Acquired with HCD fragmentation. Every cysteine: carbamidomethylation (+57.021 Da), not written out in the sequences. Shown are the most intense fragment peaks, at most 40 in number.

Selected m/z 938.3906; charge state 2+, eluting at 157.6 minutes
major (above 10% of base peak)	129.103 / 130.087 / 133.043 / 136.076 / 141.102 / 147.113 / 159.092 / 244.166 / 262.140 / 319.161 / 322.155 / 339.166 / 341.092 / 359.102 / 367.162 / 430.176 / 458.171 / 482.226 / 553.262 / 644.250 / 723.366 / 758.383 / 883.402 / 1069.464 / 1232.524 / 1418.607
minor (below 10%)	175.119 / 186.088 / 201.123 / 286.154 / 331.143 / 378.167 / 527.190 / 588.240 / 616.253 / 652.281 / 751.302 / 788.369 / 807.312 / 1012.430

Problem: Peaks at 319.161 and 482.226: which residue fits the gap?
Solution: The step is 163.065; tyrosine (Y) has residue mass 163.063 and matches it.

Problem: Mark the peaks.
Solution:
147.113: y1
262.140: y2
319.161: y3
482.226: y4
553.262: y5
723.366: y7
883.402: y8
1069.464: y10
1232.524: y11
1418.607: y12
359.102: b3
458.171: b4
644.250: b5
807.312: b6
129.103: y1-H2O
130.087: y1-NH3
341.092: b3-H2O
430.176: a4
616.253: a5
286.154: internal-VW
331.143: internal-CGI
133.043: Imm-C(cam)
136.076: Imm-Y
159.092: Imm-W

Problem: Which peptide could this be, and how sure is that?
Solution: (pyro)-QSCVWYGECGIAYGDK
Reliability: 99%

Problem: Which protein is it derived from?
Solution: NPC intracellular cholesterol transporter 1 (NPC1, O15118), residues 23 to 38.